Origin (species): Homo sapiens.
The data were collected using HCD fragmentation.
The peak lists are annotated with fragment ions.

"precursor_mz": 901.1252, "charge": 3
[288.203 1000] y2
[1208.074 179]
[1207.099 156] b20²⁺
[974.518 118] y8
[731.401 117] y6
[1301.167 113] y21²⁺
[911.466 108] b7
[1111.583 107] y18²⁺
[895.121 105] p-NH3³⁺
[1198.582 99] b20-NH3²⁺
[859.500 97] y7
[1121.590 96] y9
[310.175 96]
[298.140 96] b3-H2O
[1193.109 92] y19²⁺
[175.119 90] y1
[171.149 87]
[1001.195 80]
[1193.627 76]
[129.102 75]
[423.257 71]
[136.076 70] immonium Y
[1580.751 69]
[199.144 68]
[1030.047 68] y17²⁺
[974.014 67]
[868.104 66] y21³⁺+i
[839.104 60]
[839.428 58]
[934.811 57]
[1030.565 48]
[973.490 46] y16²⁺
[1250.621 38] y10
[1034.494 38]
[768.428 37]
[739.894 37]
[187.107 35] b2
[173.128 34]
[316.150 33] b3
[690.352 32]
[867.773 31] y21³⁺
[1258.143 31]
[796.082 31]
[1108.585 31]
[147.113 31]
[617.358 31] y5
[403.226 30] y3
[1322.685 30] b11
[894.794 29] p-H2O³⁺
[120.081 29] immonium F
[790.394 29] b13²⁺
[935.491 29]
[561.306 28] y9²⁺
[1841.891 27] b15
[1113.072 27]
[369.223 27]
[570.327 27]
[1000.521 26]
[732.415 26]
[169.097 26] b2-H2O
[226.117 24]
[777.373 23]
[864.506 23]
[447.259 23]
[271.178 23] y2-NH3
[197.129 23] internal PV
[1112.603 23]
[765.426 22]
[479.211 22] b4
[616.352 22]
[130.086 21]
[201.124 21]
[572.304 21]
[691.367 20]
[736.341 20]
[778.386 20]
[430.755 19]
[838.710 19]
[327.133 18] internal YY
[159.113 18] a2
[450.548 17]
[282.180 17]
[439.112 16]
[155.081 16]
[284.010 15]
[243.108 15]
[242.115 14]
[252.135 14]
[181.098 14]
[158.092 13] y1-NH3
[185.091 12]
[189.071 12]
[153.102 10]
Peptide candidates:
* VSEYYLRPVSQQEFDKNTLDLR picked at isotope +1 (strong)
Molecular formula: C120H186N32O39
Bond coverage: 17 of 21
From protein: G-patch domain and KOW motifs-containing protein (GPKOW, Q92917)
Protein positions: 284-305
Protein's organism: Homo sapiens
Neutral mass: 2700.354 Da (M+1 peak)
Order not shown by the fragments: P8-Q11, T18-L19